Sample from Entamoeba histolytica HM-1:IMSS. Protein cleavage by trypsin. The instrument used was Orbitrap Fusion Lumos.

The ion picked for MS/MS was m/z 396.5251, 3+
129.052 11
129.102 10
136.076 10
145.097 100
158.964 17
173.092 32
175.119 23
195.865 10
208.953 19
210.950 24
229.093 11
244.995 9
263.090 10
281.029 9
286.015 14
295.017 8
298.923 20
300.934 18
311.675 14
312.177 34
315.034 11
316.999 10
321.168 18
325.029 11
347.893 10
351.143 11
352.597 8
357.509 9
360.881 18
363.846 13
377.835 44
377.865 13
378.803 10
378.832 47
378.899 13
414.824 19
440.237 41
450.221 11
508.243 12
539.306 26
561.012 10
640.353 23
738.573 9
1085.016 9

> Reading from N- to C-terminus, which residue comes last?
It is arginine (R).

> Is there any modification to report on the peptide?
Yes, oxidation on M6.

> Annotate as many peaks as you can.
175.119 y1 +R, 312.177 y2 +H, 440.237 y3 +Q, 539.306 y4 +V, 640.353 y5 +T, 508.243 y9^2, 173.092 b2 +TA, 311.675 y5-18^2, 145.097 a2, 229.093 int(GGN)

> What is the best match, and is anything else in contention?
TAGGNM[Oxidation]TVQHR
Confidence: 0.99

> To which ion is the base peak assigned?
The ion observed at m/z 145.097 is a2. It represents the first 2 residues (TA), charge 1+, minus CO.

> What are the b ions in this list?
b2.

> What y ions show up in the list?
y1, y2, y3, y4, y5 and y9.